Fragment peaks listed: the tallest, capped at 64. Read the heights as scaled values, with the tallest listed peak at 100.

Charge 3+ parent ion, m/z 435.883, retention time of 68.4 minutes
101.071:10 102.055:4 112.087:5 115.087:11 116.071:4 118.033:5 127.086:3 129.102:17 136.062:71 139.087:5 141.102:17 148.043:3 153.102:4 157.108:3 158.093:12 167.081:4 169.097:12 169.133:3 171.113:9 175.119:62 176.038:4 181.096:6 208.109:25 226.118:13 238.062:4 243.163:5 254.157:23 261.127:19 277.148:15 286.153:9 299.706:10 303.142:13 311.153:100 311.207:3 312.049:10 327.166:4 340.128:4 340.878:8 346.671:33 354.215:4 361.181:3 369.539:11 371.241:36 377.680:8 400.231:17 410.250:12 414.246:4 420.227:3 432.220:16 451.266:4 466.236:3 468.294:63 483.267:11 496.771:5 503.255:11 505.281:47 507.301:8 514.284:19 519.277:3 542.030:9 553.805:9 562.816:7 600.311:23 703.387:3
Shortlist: {"TPGLRT[+79.9663]PAAGER": "80%", "T[+79.9663]PGLRTPAAGER": "20%"}
The site of the modification is ambiguous.
Protein match: Borealin (CDCA8, Q53HL2); Taxon: Homo sapiens; Measured neutral mass: 1304.627 Da
Peak annotations (best match): 102.055 imm. E; 112.087 imm. R-17; 157.108 y1-18; 158.093 y1-17; 171.113 a2; 175.119 y1; 181.096 y3(2+); 254.157 b5-18(2+); 286.153 y2-18; 361.181 y3; 420.227 y8-98(2+); 432.220 y4; 503.255 y5; 505.281 y10-98(2+); 507.301 b5-18; 553.805 y11-98(2+); 600.311 y6

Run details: Species: Homo sapiens. Cells lysed in guanidine HCl, trypsin digested, desalted on C18, phosphopeptides enriched by Fe3+-IMAC; nanoLC 3.5 h gradient on C18, Q Exactive Plus, data-dependent HCD, label-free. Sample conditions: health: multiple myeloma; strain: MM.1S; extract: phosphopeptide enrichment (Fe3+-IMAC). The digesting enzyme was trypsin. MS instrument: Q Exactive Plus | fragmentation: HCD.